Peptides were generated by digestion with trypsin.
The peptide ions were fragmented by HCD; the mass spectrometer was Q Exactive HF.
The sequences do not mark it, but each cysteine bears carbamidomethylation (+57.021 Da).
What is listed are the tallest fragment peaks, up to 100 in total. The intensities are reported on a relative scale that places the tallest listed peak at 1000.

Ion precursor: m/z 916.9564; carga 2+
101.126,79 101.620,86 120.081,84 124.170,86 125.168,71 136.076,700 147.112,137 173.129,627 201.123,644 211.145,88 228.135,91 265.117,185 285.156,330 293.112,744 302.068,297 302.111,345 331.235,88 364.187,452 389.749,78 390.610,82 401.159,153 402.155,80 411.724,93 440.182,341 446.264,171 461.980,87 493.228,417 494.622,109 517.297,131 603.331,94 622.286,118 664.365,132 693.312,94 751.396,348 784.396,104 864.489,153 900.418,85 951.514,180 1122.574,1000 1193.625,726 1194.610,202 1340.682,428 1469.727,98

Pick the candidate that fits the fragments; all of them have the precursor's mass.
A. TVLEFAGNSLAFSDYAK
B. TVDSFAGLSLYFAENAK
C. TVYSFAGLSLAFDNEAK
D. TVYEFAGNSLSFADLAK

TVYEFAGNSLSFADLAK, option D.

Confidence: confident
Ions assigned:
120.081 immonium F
136.076 immonium Y
147.112 y1
173.129 a2
201.123 b2
265.117 int(YE-CO)
293.112 int(YE)
331.235 y3
364.187 b3
440.182 int(YEF)
446.264 y4
493.228 b4
517.297 y5
622.286 b5-H2O
664.365 y6
751.396 y7
864.489 y8
951.514 y9
1122.574 y11
1193.625 y12
1340.682 y13
1469.727 y14